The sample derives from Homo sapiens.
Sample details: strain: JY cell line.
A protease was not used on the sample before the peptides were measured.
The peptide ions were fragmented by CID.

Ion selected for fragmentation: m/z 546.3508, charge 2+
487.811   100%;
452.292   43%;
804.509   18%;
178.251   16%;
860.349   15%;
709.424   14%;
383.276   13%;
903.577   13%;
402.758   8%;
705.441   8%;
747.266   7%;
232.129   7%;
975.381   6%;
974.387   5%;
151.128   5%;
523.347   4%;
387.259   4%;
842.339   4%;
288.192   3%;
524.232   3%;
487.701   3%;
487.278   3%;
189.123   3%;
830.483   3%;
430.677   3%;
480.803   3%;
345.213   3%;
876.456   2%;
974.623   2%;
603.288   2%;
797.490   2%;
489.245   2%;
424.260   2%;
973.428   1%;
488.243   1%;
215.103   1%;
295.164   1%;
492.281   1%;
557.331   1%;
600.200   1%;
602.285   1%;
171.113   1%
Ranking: {"RLLPPGAVVAV": "very strong, 99%"}
Modifications: none
Theoretical neutral mass: 1090.6863 Da
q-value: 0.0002
Source protein: Cytoplasmic tRNA 2-thiolation protein 1 (CTU1, Q7Z7A3)
Position in protein: 46-56
Neutral mass: 1090.687 Da
Labelled peaks: y2-H2O 171.11; y2 189.12; y3 288.19; b3 383.28; y4 387.26; b8++ 402.76; b9++ 452.29; b10++ 487.81; b7 705.44; y8 709.42; b8 804.51; b9 903.58; b10 974.62